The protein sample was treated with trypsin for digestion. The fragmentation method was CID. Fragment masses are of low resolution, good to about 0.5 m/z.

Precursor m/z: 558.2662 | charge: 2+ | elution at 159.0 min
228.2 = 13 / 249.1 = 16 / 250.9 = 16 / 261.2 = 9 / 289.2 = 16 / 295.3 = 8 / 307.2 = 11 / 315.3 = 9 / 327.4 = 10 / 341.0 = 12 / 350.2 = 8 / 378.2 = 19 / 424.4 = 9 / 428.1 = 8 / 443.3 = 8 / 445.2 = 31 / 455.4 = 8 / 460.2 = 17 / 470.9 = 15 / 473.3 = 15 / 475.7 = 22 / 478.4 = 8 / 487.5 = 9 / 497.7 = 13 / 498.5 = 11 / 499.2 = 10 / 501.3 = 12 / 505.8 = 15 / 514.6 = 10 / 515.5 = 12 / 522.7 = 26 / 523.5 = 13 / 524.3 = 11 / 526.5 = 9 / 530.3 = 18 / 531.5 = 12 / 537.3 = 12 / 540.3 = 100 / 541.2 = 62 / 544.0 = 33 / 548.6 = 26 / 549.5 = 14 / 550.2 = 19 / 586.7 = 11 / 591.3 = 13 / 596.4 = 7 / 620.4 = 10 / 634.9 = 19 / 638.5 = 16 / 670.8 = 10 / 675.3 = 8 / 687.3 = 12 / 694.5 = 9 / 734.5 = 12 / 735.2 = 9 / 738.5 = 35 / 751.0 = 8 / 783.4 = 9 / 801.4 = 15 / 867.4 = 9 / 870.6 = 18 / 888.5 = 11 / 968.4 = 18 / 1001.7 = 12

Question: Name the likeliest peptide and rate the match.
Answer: (carb)-ALSYLFETE [85%]

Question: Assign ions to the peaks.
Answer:
ion	m/z
b6	738.5
y3	378.2
b8	968.4
b4-H2O	460.2
y5	638.5
y2	249.1
y6	801.4
b5	591.3
b2	228.2
y7	888.5
b7	867.4
b3	315.3
y6-H2O	783.4
b4	478.4

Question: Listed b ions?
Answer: b2, b3, b4, b5, b6, b7 and b8.